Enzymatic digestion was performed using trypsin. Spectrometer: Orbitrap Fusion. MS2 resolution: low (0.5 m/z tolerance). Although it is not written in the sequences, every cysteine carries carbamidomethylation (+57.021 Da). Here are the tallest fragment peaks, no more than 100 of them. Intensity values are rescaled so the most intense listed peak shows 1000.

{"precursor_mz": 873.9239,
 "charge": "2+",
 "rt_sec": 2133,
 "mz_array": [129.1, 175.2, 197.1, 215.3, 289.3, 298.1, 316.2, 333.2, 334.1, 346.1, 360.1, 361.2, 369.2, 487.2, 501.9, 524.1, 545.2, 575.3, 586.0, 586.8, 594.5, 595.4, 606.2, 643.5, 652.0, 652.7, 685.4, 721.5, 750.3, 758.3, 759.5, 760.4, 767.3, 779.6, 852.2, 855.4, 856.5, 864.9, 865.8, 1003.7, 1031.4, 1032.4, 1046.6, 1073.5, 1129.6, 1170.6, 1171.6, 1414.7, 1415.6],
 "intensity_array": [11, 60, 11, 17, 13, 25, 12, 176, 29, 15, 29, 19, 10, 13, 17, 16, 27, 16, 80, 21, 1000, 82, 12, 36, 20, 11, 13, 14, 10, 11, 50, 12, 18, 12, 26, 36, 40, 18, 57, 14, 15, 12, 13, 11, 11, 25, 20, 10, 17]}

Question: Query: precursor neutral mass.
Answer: Computed: 1745.833 Da. Method: (m/z − 1.00728) × 2.

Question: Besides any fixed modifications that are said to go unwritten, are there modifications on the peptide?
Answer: No.

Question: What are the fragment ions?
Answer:
ion	m/z
y1	175.2
y3	333.2
y5	545.2
y11 2+	594.5
y11-NH3	1170.6
b3-H2O	298.1
parent-NH3 2+	865.8
y11-NH3 isotope	1171.6

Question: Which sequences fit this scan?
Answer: ITTEDPANGFRPDTGR (0.99)

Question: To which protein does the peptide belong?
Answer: Pyruvate carboxylase (pca, I7FNQ9), residues 356 to 371 (other genes whose proteins hold it: 1).

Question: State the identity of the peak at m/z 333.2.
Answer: At m/z 333.2 the ion is y3, which denotes the last 3 residues (TGR), charge 1+.